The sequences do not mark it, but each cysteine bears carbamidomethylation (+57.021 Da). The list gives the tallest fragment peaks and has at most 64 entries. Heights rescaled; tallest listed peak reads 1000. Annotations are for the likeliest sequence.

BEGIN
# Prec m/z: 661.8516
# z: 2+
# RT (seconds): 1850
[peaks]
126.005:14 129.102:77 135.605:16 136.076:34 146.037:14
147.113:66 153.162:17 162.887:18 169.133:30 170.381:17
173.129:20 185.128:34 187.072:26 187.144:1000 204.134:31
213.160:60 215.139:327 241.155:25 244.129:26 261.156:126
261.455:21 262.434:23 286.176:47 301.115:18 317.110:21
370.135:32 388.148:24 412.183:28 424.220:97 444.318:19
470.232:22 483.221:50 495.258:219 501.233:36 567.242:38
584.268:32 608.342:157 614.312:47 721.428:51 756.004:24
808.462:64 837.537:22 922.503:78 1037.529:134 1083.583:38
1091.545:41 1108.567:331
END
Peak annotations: 147.113 y1 +K, 261.156 y2 +N, 424.220 y3 +Y, 495.258 y4 +A, 608.342 y5 +I, 721.428 y6 +I, 808.462 y7 +S, 922.503 y8 +N, 1037.529 y9 +D, 1108.567 y10 +A, 215.139 b2 +TL, 286.176 b3 +A, 129.102 y1-H2O, 244.129 y2-NH3, 1091.545 y10-NH3, 584.268 b6-H2O, 187.144 a2, 185.128 int(LA), 187.072 int(AD), 301.115 int(ADN), 317.110 int(DNS), 388.148 int(ADNS), 136.076 imm(Y)
Best hit: TLADNSIIAYNK (confidence 99%)
Calculated mass: 1321.6878 Da
Share of listed intensity explained: 82%
Cleavages seen: 10 of 11
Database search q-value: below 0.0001
Taxon: Flavobacterium johnsoniae
Measured neutral mass: 1321.689 Da
Residues the ladder does not order: T1-L2

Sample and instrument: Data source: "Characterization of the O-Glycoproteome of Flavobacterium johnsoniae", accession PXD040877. Species of origin: Flavobacterium johnsoniae UW101. Sample conditions: strain: UW101; extract: SDS-PAGE gel bands, trypsin digest. The proteins underwent trypsin digestion. Analysis was carried out on Orbitrap Fusion Lumos.